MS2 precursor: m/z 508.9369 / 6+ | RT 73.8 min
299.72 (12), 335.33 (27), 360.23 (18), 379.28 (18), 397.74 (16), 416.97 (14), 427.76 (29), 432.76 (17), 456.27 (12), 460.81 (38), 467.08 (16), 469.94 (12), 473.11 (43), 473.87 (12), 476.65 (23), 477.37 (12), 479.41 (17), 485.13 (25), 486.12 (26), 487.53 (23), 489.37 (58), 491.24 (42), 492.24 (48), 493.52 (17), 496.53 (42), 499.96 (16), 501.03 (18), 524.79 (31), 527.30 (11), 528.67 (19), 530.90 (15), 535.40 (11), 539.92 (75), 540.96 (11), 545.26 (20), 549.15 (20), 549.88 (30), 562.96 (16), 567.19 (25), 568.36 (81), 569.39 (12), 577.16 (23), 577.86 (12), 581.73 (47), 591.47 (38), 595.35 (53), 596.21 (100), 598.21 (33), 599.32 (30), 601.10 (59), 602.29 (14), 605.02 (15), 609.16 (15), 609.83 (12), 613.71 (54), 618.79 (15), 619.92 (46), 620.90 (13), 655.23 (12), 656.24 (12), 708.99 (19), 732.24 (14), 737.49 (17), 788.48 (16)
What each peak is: 299.72 -> b6²⁺; 335.33 -> b7²⁺; 427.76 -> b9²⁺; 485.13 -> b5; 489.37 -> y8²⁺; 492.24 -> y4; 524.79 -> y9²⁺; 568.36 -> y10²⁺ or y16³⁺; 598.21 -> b6; 601.10 -> b19³⁺; 788.48 -> b16²⁺
Assignment: KVADALANAAGHLDDLPGALSALSD[+57.0215]LHAHK (prob. 10%); else KVADALANAAGHLDDLPGALSALSDLH[+57.0215]AHK (prob. 10%); else KVADALANAAGHLDDLPGALSALSDLHAH[+57.0215]K (prob. 10%)
Measured neutral mass: 3047.578 Da

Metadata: Proteins were digested with trypsin. Fragmentation by CID. Fragment masses are of low resolution, good to about 0.5 m/z.